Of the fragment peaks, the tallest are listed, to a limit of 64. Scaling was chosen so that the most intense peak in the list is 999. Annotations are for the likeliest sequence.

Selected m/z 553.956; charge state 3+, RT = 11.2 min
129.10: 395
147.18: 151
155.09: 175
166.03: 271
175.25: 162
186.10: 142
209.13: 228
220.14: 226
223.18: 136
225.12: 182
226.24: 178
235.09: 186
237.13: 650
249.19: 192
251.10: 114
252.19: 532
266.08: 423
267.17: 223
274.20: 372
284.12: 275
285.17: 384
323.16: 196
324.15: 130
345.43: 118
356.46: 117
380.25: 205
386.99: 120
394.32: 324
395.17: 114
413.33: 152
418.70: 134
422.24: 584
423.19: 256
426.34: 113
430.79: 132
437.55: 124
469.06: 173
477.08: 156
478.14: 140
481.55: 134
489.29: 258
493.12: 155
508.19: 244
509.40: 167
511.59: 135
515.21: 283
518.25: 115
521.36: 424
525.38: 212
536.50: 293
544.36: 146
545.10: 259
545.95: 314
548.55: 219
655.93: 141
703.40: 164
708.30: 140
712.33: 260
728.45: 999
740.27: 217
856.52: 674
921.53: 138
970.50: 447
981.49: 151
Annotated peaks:
y1-H2O: 129.10
y1: 147.18
a2: 209.13
b2: 237.13
y2-H2O: 266.08
y2: 284.12
y3: 413.33
y13+++: 521.36
y11++: 655.93
y12++: 712.33
y6: 740.27
First choice: VHLDKAQQNNVEHK (prob. 90%)
Mods: none
Calculated monoisotopic mass: 1658.8489 Da
Share of listed intensity explained: 21%
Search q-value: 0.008
Organism: Homo sapiens

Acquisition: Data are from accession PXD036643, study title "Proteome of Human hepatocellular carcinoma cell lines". Organism: Homo sapiens. Sample details: run type: fraction series; strain: HCCLM3; material: cultured cells; health: hepatocellular carcinoma; medium: DMEM with 10% fetal bovine serum; extract: whole-cell lysate tryptic peptides, high-pH reversed-phase fractionated; fraction: 2. Protease used: trypsin. Instrument: Q Exactive HF, HCD. Fragment masses are of low resolution, good to about 0.5 m/z.